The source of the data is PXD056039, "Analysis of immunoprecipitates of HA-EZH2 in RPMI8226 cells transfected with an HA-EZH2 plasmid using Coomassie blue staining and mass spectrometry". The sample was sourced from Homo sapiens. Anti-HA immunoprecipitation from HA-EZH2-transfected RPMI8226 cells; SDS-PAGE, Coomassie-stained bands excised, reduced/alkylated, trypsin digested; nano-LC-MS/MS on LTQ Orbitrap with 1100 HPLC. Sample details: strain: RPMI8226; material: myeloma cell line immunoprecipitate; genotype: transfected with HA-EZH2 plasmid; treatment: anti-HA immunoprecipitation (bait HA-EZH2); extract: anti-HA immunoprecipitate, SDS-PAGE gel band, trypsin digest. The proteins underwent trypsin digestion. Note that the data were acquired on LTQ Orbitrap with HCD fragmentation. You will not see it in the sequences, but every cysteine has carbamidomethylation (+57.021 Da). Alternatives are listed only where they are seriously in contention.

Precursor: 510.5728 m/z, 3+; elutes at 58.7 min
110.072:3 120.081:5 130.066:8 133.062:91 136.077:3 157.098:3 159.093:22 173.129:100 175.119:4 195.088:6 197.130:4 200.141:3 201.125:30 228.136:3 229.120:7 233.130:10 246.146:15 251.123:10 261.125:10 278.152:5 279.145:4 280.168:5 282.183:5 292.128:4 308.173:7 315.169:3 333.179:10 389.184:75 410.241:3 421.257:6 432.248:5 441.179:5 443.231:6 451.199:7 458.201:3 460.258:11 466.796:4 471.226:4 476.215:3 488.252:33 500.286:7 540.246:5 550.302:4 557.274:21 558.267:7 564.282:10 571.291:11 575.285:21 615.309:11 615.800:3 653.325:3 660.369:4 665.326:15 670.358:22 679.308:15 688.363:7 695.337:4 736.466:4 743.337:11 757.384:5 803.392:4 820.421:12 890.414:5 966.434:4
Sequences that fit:
  HGIIEDWDLM[Oxidation]ER (90%)
Molecular formula: C66H100N18O22S
Theoretical neutral mass: 1528.6980 Da
Mass error: -1.0 ppm
Explained intensity: 16%
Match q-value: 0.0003
Source protein: Actin-related protein 3B (ACTR3B, Q9P1U1)
Protein positions: 80-91
Protein's organism: Homo sapiens
Neutral mass: 1528.697 Da
Order not shown by the fragments: H1-G2, M10-E11
Fragment annotation: immonium H 110.072 | immonium W 159.093 | y_1 175.119 | b_2 195.088 | b_3 308.173 | b_4 421.257 | y_3 451.199 | y_4-CH4SO 500.286 | b_5 550.302 | y_4 564.282 | y_5-CH4SO 615.309 | b_6 665.326 | y_5 679.308 | b_8 966.434